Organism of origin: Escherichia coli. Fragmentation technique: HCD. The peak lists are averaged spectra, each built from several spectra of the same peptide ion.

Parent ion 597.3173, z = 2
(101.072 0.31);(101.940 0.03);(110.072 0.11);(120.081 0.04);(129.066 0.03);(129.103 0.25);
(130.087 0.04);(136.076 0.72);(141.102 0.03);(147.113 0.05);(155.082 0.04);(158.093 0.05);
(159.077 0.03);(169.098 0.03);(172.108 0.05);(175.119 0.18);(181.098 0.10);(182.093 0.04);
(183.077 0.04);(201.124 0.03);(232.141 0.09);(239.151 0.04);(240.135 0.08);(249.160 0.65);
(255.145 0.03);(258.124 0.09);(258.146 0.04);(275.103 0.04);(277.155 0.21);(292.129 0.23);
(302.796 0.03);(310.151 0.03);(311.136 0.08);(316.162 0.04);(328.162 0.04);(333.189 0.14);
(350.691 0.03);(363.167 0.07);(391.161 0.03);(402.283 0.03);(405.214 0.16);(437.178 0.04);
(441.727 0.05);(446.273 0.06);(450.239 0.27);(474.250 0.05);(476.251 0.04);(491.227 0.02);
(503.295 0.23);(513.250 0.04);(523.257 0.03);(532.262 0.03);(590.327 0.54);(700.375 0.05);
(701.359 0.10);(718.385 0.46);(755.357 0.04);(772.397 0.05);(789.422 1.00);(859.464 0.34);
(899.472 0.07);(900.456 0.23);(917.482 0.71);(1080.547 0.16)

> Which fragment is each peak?
175.119 [y1 +R] | 232.141 [y2 +G] | 333.189 [y3 +T] | 446.273 [y4 +L] | 503.295 [y5 +G] | 590.327 [y6 +S] | 718.385 [y7 +Q] | 789.422 [y8 +A] | 917.482 [y9 +Q] | 1080.547 [y10 +Y] | 277.155 [b2 +IY] | 405.214 [b3 +Q] | 476.251 [b4 +A] | 158.093 [y1-17] | 316.162 [y3-17] | 700.375 [y7-18] | 701.359 [y7-17] | 350.691 [y7-18^2+] | 772.397 [y8-17] | 899.472 [y9-18] | 900.456 [y9-17] | 450.239 [y9-18^2+] | 532.262 [y10-17^2+] | 249.160 [a2] | 159.077 [int TG] | 240.135 [int SGL-18] | 258.146 [int SGL] | 292.129 [int YQ] | 328.162 [int QAQ] | 363.167 [int YQA] | 491.227 [int YQAQ] | 101.072 [immonium Q] | 136.076 [immonium Y]

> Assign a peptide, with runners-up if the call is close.
IYQAQSGLTGR
Reliability: 0.99
Other contenders: n/a

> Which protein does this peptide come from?
Membrane protein insertase YidC (yidC, P25714), residues 107 to 117.